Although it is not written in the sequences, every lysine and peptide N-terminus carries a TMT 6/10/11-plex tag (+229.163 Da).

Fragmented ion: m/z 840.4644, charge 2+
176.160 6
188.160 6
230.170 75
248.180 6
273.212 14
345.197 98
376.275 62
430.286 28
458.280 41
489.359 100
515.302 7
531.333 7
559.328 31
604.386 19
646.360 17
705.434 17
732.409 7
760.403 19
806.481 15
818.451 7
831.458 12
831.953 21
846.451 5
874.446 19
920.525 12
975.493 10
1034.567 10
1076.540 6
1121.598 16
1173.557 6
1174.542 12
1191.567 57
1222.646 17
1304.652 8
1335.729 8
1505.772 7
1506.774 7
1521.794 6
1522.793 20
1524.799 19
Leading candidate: DITSNNTTDLK - confident
Chemical formula: C65[13C]8H124N16[15N]2O26; Monoisotopic mass: 1678.9143 Da; Mass error: -0.0 ppm; Intensity explained: 88%; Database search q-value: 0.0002; From protein: E3 SUMO-protein ligase RanBP2 (Nup358, A0A0B4K7J2); Residues: 2439-2449; Species: Drosophila melanogaster; Precursor neutral mass: 1678.914 Da
Peaks accounted for:
| m/z | ion |
|---|---|
| 230.170 | tag ion |
| 345.197 | b1 |
| 376.275 | y1 |
| 430.286 | a2 |
| 458.280 | b2 |
| 489.359 | y2 |
| 531.333 | a3 |
| 559.328 | b3 |
| 604.386 | y3 |
| 646.360 | b4 |
| 705.434 | y4 |
| 732.409 | a5 |
| 760.403 | b5 |
| 806.481 | y5 |
| 831.458 | precursor-18^2 |
| 831.953 | precursor-17^2 |
| 846.451 | a6 |
| 874.446 | b6 |
| 920.525 | y6 |
| 975.493 | b7 |
| 1034.567 | y7 |
| 1076.540 | b8 |
| 1121.598 | y8 |
| 1173.557 | b9-18 |
| 1174.542 | b9-17 |
| 1191.567 | b9 |
| 1222.646 | y9 |
| 1304.652 | b10 |
| 1335.729 | y10 |

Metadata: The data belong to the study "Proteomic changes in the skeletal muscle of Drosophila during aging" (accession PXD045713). Organism: Drosophila melanogaster. Experimental condition: run type: fraction series; strain: w1118; material: thorax (skeletal muscle), male; mixed conditions: age 1 week and 8 weeks; fraction: 10. Proteins were digested with trypsin. Recorded with HCD fragmentation (instrument: Orbitrap Fusion).